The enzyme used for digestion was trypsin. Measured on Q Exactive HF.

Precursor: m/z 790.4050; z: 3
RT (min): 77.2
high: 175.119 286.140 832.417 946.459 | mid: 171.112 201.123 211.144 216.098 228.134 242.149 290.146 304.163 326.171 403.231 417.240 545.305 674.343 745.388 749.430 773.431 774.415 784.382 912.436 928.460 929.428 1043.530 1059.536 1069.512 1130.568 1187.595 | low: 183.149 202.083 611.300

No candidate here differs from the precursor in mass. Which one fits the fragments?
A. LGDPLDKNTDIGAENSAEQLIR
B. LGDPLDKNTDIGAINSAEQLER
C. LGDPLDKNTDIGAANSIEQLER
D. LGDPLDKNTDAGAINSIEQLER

Answer: B
Matched b and y ions stand at 8 for A, 15 for B, 12 for C and 9 for D.

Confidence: high
Fragment annotation:
  175.12 y1
  304.16 y2
  417.24 y3
  545.31 y4
  674.34 y5
  745.39 y6
  832.42 y7
  946.46 y8
  1059.54 y9
  1130.57 y10
  1187.60 y11
  171.11 b2
  286.14 b3
  611.30 b6
  1069.51 b10
  928.46 y8-H2O
  929.43 y8-NH3
  183.15 int PL-CO
  202.08 int NS
  211.14 int PL
  216.10 int NT
  228.13 int IN
  242.15 int QL
  326.17 int DPL